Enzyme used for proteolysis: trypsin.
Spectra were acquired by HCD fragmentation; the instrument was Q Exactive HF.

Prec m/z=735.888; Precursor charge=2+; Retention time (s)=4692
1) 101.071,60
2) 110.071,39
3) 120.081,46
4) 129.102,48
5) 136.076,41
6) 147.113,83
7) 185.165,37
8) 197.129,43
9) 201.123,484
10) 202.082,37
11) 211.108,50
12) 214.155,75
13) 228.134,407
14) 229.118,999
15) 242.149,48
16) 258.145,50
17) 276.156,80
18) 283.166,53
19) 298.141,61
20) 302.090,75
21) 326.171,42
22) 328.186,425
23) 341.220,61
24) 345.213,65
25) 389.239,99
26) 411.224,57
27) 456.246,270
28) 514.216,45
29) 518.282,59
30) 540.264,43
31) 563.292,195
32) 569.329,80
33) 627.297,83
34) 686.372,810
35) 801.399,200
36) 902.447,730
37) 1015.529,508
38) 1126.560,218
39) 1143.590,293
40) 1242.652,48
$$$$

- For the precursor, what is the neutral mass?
  1469.761 Da, calculated as (m/z − 1.00728) × 2.

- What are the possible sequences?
  1. DLVQITDPAEIEK | very high, 99%

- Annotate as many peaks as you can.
  - 101.071: imm(Q)
- 129.102: y1-H2O+
- 147.113: y1+
- 201.123: a2+
- 211.108: b2-H2O+
- 214.155: internal QI-CO
- 228.134: internal VQ
- 229.118: b2+
- 242.149: internal QI
- 258.145: y2-H2O+
- 276.156: y2+
- 298.141: internal PAE
- 328.186: b3+
- 341.220: internal LVQ
- 389.239: y3+
- 411.224: internal PAEI
- 456.246: b4+
- 518.282: y4+
- 540.264: internal PAEIE
- 563.292: y10-H2O++
- 569.329: b5+
- 686.372: y6+
- 801.399: y7+
- 902.447: y8+
- 1015.529: y9+
- 1126.560: y10-NH3+
- 1143.590: y10+
- 1242.652: y11+

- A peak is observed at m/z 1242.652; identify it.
  Ion: y11+. m/z: 1242.652. Corresponds to the last 11 residues (VQITDPAEIEK), charge 1+.

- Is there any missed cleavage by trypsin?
  Zero.

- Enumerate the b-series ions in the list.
  b2, b3, b4 and b5.